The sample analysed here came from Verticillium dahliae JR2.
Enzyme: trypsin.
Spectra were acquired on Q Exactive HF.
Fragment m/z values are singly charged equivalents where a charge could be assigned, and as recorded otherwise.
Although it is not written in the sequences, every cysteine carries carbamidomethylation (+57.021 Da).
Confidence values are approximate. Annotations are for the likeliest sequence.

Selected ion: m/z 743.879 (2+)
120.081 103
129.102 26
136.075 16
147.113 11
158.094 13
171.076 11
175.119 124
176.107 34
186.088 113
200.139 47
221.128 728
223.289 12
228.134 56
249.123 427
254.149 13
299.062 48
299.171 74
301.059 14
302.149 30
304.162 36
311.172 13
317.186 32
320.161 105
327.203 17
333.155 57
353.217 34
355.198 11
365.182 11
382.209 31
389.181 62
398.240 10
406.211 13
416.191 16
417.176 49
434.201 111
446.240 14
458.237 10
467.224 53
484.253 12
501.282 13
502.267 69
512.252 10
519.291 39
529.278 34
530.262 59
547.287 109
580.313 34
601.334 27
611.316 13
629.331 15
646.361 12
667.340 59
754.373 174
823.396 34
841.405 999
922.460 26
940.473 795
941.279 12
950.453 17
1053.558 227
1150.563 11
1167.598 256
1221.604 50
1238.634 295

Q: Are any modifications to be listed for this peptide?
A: No.

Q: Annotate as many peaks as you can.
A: 175.12 [y(1)], 304.16 [y(2)], 467.22 [y(3)], 580.31 [y(4)], 667.34 [y(5)], 754.37 [y(6)], 841.41 [y(7)], 940.47 [y(8)], 1053.56 [y(9)], 1167.60 [y(10)], 1238.63 [y(11)], 249.12 [b(2)], 320.16 [b(3)], 434.20 [b(4)], 547.29 [b(5)], 646.36 [b(6)], 158.09 [y(1)-NH3], 823.40 [y(7)-H2O], 922.46 [y(8)-H2O], 1150.56 [y(10)-NH3], 1221.60 [y(11)-NH3], 302.15 [b(3)-H2O], 416.19 [b(4)-H2O], 417.18 [b(4)-NH3], 529.28 [b(5)-H2O], 530.26 [b(5)-NH3], 629.33 [b(6)-NH3], 221.13 [a(2)], 406.21 [a(4)], 519.29 [a(5)], 186.09 [int. AN], 200.14 [int. NL-CO], 228.13 [int. NL], 299.17 [int. ANL], 327.20 [int. NLV], 333.16 [int. FAN], 398.24 [int. ANLV], 446.24 [int. FANL], 120.08 [immonium F], 136.08 [immonium Y]

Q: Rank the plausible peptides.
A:
* TFANLVSSSLYER 99%

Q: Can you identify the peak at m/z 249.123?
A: The identity of the m/z 249.123 peak is b(2): the first 2 residues (TF), charge 1+.

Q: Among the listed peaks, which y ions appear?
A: y1, y2, y3, y4, y5, y6, y7, y8, y9, y10 and y11.

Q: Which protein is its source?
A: Proteasome subunit beta (BJF96_g7433, A0A2J8CLE3), residues 86 to 98.

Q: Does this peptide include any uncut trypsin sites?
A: None present.